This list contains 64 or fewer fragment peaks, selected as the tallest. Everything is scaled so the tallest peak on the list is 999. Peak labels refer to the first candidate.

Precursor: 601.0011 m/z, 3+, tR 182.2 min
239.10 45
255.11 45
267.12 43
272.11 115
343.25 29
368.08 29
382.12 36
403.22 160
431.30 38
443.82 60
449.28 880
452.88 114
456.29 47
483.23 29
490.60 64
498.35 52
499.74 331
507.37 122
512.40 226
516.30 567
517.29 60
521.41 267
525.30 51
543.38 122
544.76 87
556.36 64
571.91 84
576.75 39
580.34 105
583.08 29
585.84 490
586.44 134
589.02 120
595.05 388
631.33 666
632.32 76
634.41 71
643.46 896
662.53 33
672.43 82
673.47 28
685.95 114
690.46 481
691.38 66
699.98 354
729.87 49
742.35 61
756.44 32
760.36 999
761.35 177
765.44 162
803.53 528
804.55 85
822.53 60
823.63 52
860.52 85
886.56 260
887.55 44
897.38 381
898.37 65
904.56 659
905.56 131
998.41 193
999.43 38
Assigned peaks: 272.11 y2 +PR; 403.22 y3 +M; 516.30 y4 +I; 631.33 y5 +D; 760.36 y6 +E; 897.38 y7 +H; 449.28 y7 2+; 998.41 y8 +T; 499.74 y8 2+; 556.36 y9 2+ +L; 729.87 y12 2+ +ISF; 343.25 b1 +(+229.16)-L; 456.29 b2 +I; 543.38 b3 +S; 690.46 b4 +F; 803.53 b5 +L; 904.56 b6 +T; 452.88 b6 2+; 521.41 b7 2+ +H; 585.84 b8 2+ +E; 643.46 b9 2+ +D; 699.98 b10 2+ +I; 765.44 b11 2+ +M; 255.11 y2-NH3; 498.35 y4-H2O; 742.35 y6-H2O; 525.30 b3-H2O; 672.43 b4-H2O; 886.56 b6-H2O; 512.40 b7-H2O 2+; 756.44 b11-H2O 2+; 595.05 p-H2O 3+; 517.29 y4 isotope; 632.32 y5 isotope; 691.38 b4 isotope; 761.35 y6 isotope; 804.55 b5 isotope; 887.55 b6-H2O isotope; 898.37 y7 isotope; 905.56 b6 isotope; 999.43 y8 isotope
Match: (+229.16)-LISFLTHEDIMPR
Confidence: near certain
Intensity explained: 87%
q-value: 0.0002
Protein match: Sterile alpha motif domain-containing protein 9 (SAMD9, Q5K651)
Species: Homo sapiens
Residues the ladder does not order: P12-R13

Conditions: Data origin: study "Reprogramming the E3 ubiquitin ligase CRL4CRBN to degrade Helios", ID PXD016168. The sample was sourced from Homo sapiens. Conditions of this sample: run type: fraction series; strain: Jurkat; material: cells; health: T-cell acute lymphoblastic leukemia cell line; time: 4 hours; tmt channels: vehicle (DMSO) x3, ALV1 1 µM, ALV2 1 µM; fraction: 1. Digestion was done with trypsin. Instrument: Orbitrap Fusion Lumos (fragmentation by CID). Expect fragment mass errors of up to 0.5 m/z.